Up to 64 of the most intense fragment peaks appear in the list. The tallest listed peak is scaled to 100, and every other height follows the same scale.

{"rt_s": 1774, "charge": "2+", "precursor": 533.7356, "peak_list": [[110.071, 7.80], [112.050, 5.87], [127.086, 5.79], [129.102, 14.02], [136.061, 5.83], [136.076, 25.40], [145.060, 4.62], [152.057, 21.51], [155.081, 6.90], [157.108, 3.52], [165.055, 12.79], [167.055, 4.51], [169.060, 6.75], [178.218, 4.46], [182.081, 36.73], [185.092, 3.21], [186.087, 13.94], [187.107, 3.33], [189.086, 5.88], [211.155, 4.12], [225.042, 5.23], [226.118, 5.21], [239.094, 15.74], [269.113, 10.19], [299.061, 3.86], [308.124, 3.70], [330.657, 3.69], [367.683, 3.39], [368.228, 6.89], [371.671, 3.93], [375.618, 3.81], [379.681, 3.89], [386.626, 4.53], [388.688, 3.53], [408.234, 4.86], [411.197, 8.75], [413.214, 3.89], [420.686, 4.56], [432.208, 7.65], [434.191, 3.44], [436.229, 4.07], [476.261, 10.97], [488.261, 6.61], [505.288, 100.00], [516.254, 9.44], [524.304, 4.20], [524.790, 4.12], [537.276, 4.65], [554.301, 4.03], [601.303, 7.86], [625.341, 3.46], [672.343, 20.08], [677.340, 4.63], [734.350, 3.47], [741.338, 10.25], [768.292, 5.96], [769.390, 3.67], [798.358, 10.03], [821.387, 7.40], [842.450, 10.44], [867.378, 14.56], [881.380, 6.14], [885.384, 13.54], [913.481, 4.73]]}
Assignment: GQIHTGM(ox)GSY
Est. probability: 99%
Molecular formula: C44H67N13O16S
Calculated mass: 1065.4549 Da
Mass error: +1.6 ppm
Intensity explained: 33%
Bond coverage: 7 of 9
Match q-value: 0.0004
Taxon: Homo sapiens
Residues whose order the peaks leave open: G1-Q2, G6-M7
Peaks accounted for: y1 (182.08) | y2 (269.11) | y7 (768.29) | y8 (881.38) | b2 (186.09) | b4 (436.23) | b5 (537.28) | b7 (741.34) | b8 (798.36) | b9 (885.38) | y3-18 (308.12) | b2-17 (169.06) | b7-64 (677.34) | b9-64 (821.39) | b9-18 (867.38) | b9-18^2+ (434.19) | a4 (408.23) | imm(H) (110.07) | imm(Y) (136.08)

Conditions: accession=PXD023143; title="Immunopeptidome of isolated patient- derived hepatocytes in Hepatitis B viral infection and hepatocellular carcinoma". Organism(s): Homo sapiens. The peptides were not produced by a protease digestion step. Run on Orbitrap Fusion Lumos, fragmented with HCD.